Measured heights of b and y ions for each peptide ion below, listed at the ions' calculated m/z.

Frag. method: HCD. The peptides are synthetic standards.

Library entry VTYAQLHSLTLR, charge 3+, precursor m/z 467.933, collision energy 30
[
601.338 (999) [y10^2]
726.426 (779) [y6]
519.806 (759) [y9^2]
651.862 (739) [y11^2]
589.367 (519) [y5]
839.510 (390) [y7]
201.123 (330) [b2]
175.119 (200) [y1]
363.716 (180) [y6^2]
484.288 (180) [y8^2]
967.568 (160) [y8]
420.259 (140) [y7^2]
1038.605 (120) [y9]
389.251 (90) [y3]
502.335 (80) [y4]
288.203 (70) [y2]
]

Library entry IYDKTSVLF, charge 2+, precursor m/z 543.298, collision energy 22
[
166.086 (999) [y1]
920.509 (776) [b8]
809.440 (762) [y7]
807.425 (670) [b7]
279.170 (408) [y2]
972.504 (329) [y8]
277.155 (315) [b2]
460.758 (263) [b8^2]
404.216 (92) [b7^2]
392.182 (39) [b3]
520.277 (39) [b4]
694.413 (39) [y6]
486.755 (26) [y8^2]
621.324 (13) [b5]
]

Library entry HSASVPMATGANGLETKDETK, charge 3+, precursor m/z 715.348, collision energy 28
[
831.904 (999) [y16^2]
482.236 (666) [b5]
710.329 (516) [b7]
850.415 (416) [y7]
290.148 (350) [b6^2]
248.160 (333) [y2]
1134.564 (333) [y10]
225.098 (316) [b2]
682.339 (300) [y13^2]
1262.622 (283) [y12]
939.435 (266) [b10]
960.473 (250) [y19^2]
147.113 (216) [y1]
1020.521 (216) [y9]
1363.670 (200) [y13]
882.414 (183) [b9]
1003.989 (183) [y20^2]
781.366 (166) [b8]
826.907 (166) [b17^2]
1205.601 (166) [y11]
391.187 (150) [b8^2]
492.230 (150) [y4]
603.304 (150) [y11^2]
924.954 (150) [y18^2]
721.373 (133) [y6]
881.438 (133) [y17^2]
963.499 (133) [y8]
1662.800 (133) [y16]
]

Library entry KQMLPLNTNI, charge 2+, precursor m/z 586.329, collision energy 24
[
501.285 (999) [b4]
671.372 (799) [y6]
926.513 (240) [b8]
711.422 (230) [b6]
825.465 (220) [b7]
246.145 (200) [y2]
1040.556 (140) [b9]
463.760 (130) [b8^2]
347.193 (110) [y3]
388.201 (90) [b3]
520.781 (90) [b9^2]
413.236 (70) [b7^2]
784.456 (60) [y7]
132.102 (50) [y1]
461.235 (50) [y4]
257.161 (30) [b2]
598.338 (30) [b5]
915.497 (10) [y8]
]

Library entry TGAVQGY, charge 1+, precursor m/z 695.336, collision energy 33
[
230.114 (999) [b3]
182.081 (280) [y1]
329.182 (260) [b4]
367.161 (210) [y3]
159.076 (180) [b2]
457.241 (80) [b5]
514.262 (40) [b6]
239.103 (30) [y2]
]

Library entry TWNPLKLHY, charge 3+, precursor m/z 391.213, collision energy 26
[
770.456 (999) [y6]
442.753 (989) [y7^2]
535.793 (969) [y8^2]
385.732 (739) [y6^2]
560.319 (420) [y4]
288.134 (280) [b2]
319.140 (270) [y2]
182.081 (250) [y1]
432.224 (220) [y3]
402.177 (140) [b3]
673.403 (130) [y5]
884.499 (80) [y7]
499.230 (70) [b4]
495.780 (30) [b8^2]
280.663 (20) [y4^2]
337.205 (20) [y5^2]
853.493 (20) [b7]
]

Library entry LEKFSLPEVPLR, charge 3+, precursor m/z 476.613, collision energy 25
[
355.713 (999) [y6^2]
385.256 (599) [y3]
710.420 (410) [y6]
484.324 (270) [y4]
718.413 (250) [b6]
613.367 (220) [y5]
944.509 (140) [b8]
193.132 (90) [y3^2]
593.353 (80) [y10^2]
605.329 (80) [b5]
472.758 (60) [b8^2]
243.134 (50) [b2]
175.119 (40) [y1]
242.666 (30) [y4^2]
359.710 (30) [b6^2]
408.237 (30) [b7^2]
657.874 (30) [y11^2]
288.203 (20) [y2]
371.229 (20) [b3]
518.297 (20) [b4]
412.255 (10) [y7^2]
522.292 (10) [b9^2]
1043.577 (10) [b9]
]

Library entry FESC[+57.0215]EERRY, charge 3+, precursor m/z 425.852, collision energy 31
[
500.219 (999) [y7^2]
564.741 (789) [y8^2]
247.645 (90) [y3^2]
312.167 (80) [y4^2]
277.118 (50) [b2]
456.703 (50) [y6^2]
182.081 (40) [y1]
494.283 (30) [y3]
338.182 (20) [y2]
376.688 (20) [y5^2]
]